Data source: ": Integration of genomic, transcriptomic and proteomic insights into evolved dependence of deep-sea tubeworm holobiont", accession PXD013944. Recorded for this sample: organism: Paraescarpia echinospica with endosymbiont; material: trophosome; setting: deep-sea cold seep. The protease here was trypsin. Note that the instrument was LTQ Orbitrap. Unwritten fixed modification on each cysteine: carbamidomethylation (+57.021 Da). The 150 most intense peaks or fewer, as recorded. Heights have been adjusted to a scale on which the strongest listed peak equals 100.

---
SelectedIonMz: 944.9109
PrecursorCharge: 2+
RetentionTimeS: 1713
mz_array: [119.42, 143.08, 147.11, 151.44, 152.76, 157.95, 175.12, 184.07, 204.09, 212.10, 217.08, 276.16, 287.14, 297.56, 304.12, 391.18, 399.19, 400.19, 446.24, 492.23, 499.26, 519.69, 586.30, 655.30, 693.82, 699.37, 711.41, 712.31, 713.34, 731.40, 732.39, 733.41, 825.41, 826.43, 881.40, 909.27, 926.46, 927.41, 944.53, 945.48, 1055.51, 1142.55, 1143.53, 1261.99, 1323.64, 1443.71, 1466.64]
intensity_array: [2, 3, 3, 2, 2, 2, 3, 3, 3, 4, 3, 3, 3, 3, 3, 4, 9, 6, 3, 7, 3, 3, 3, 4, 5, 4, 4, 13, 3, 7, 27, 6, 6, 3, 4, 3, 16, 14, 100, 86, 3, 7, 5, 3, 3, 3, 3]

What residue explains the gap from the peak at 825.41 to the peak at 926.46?
Measured gap 101.05 versus residue mass 101.05: a match to threonine (T).

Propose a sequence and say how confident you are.
AASESGPM(+15.99)SETLGYTDEK
Conf.: 99%

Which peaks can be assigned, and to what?
143.08 [b2], 147.11 [y1], 212.10 [b3-H2O], 276.16 [y2], 304.12 [SES internal], 391.18 [y3], 492.23 [y4], 655.30 [y5], 693.82 [y12++], 712.31 [y6], 825.41 [y7], 926.46 [y8], 1055.51 [y9], 1142.55 [y10]

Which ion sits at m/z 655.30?
You are looking at y5 at m/z 655.30, which corresponds to the last 5 residues (YTDEK), charge 1+.

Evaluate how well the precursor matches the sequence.
The calculated m/z is 944.9095, so the error is +1.5 ppm.

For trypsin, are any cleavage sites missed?
None present.